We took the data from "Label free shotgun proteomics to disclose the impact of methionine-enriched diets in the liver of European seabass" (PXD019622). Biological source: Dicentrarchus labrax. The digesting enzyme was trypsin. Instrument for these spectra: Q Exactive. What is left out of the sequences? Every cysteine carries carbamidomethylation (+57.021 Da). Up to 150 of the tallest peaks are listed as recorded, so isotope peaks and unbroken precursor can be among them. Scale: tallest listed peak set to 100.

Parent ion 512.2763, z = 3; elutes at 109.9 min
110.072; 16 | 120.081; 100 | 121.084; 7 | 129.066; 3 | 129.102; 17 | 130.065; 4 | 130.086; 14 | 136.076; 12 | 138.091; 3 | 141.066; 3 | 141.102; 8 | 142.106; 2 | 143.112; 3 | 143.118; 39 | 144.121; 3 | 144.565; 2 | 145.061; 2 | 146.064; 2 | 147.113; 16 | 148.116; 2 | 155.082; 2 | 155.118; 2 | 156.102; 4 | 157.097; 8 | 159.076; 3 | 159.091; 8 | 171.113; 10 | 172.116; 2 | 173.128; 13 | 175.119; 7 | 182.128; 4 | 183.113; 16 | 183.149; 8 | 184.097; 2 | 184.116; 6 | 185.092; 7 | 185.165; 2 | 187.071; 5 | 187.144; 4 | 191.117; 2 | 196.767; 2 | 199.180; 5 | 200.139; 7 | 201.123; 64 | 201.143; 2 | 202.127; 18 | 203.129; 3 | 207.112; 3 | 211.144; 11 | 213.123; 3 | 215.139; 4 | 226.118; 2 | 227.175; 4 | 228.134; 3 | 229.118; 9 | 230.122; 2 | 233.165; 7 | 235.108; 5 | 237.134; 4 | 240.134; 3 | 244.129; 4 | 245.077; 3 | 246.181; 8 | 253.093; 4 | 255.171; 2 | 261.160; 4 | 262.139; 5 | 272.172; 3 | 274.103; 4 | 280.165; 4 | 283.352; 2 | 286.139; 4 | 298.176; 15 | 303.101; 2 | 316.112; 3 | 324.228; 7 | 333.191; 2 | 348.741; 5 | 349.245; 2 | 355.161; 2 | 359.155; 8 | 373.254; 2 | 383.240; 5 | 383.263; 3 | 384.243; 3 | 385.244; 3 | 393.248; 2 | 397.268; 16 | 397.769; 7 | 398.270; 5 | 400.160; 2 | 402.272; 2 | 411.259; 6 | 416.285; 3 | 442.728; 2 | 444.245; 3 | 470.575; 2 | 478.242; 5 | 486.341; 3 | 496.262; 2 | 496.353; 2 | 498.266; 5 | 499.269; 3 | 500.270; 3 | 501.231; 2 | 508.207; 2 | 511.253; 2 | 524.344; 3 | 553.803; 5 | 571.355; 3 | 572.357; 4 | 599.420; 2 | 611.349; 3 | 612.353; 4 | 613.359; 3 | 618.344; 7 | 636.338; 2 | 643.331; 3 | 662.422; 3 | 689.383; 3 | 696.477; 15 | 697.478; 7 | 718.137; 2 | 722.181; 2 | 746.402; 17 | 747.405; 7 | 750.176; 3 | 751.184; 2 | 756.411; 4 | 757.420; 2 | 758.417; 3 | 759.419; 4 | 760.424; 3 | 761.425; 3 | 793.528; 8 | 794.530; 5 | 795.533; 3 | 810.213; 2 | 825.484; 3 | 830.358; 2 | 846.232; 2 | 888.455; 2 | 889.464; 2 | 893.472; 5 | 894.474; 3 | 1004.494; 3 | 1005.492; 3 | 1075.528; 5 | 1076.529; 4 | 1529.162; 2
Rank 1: GISGVDLFGASDAVVK
Est. probability: 99%
Mods: none
Calculated monoisotopic mass: 1533.8039 Da
Mass error: +2.1 ppm
Intensity explained: 34%
Bonds covered: 10 of 15
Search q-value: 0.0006
Protein match: Coatomer subunit alpha (copa, A0A8C4DT67)
Position in protein: 183-198
Precursor neutral mass: 1533.807 Da
Peak labels: 147.113 = y1, 246.181 = y2, 173.128 = y3++, 416.285 = y4, 618.344 = y6, 689.383 = y7, 746.402 = y8, 893.472 = y9, 171.113 = b2, 1004.494 = b11, 129.102 = y1-H2O, 130.086 = y1-NH3, 240.134 = b3-H2O, 143.118 = a2, 226.118 = int. SGV-H2O, 244.129 = int. SGV, 274.103 = int. ASD, 286.139 = int. DAV, 359.155 = int. SGVD, 120.081 = immonium F, 121.084 = immonium F isotope, 144.121 = a2 isotope, 148.116 = y1 isotope, 172.116 = b2 isotope, 747.405 = y8 isotope, 894.474 = y9 isotope